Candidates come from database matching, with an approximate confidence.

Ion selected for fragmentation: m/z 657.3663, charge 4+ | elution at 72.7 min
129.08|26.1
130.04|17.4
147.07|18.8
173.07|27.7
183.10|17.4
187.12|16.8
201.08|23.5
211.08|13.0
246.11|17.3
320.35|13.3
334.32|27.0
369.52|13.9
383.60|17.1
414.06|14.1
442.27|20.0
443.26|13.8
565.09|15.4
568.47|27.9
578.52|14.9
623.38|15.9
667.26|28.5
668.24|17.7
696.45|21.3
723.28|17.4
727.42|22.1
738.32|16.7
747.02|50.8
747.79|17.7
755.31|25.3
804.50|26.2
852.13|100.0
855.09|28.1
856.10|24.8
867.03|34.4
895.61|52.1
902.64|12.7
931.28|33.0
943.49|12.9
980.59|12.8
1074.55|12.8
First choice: AEKLPQVASPLTFATEEEIRAVVK - very high, 99%
Modifications: none
Elemental formula: C118H196N30O37
Precursor mass error: -0.6 ppm
Matched intensity: 56%
Backbone bonds with an ion: 12 of 23
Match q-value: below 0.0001
Observed mass: 2625.436 Da
Interpreted peaks:
- 852.13: y15(2+)
- 895.61: y16(2+)
- 747.02: y13(2+)
- 931.28: y17(2+)
- 667.26: b6
- 173.07: a2 or y3(2+)
- 334.32: b6(2+)
- 129.08: y1-H2O
- 201.08: b2
- 727.42: b14(2+)
- 696.45: y12(2+)
- 442.27: b4
- 147.07: y1
- 183.10: b2-H2O
- 246.11: y2
- 383.60: b7(2+)
- 943.49: y8
- 980.59: y18(2+)

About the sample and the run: The protease here was trypsin. Instrument used: Orbitrap Fusion. Fragmentation used: HCD. Expect fragment mass errors of up to 0.5 m/z.